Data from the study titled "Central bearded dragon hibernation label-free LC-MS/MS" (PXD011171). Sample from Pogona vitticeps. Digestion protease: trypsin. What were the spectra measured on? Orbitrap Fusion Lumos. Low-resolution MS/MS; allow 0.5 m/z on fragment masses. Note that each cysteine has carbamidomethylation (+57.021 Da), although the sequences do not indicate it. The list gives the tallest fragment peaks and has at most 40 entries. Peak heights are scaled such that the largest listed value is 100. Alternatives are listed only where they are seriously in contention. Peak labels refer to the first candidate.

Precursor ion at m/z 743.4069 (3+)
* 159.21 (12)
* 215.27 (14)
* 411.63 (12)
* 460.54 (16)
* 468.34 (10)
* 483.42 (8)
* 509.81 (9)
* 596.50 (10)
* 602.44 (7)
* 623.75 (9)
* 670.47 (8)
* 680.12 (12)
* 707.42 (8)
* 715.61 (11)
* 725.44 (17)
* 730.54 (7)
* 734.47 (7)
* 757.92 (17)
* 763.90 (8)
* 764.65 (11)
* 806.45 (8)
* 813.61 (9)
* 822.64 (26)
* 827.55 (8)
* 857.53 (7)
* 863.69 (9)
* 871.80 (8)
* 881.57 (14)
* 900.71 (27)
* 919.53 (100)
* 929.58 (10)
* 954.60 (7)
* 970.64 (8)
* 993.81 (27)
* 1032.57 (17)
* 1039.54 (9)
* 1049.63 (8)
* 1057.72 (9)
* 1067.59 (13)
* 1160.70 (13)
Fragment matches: 725.44 [y6], 919.53 [y8 +PP], 460.54 [y8++], 1032.57 [y9 +I], 1160.70 [y10 +K], 757.92 [y14++], 822.64 [y15++ +E], 900.71 [y17++ +GV], 993.81 [y18++ +W], 707.42 [y6-H2O], 813.61 [y15-H2O++], 468.34 [b4-H2O], 215.27 [b3++ or a2], 159.21 [immonium W]
Match: EIWGVEPSAVKIPPPNIPRE (99%)
Elemental formula: C103H162N26O29 | Calculated monoisotopic mass: 2227.2001 Da | Precursor error: -0.6 ppm | Intensity explained: 57% | Backbone bonds with an ion: 8 of 19 | Protein: Alpha-1,4 glucan phosphorylase (PYGB, A0ABM5FFY9) | Position in protein: 824-843 | Organism: Pogona vitticeps | Observed mass: 2227.199 Da | Stretches of unproven order: E1-I2, G4-V5, P7-V10, P15-E20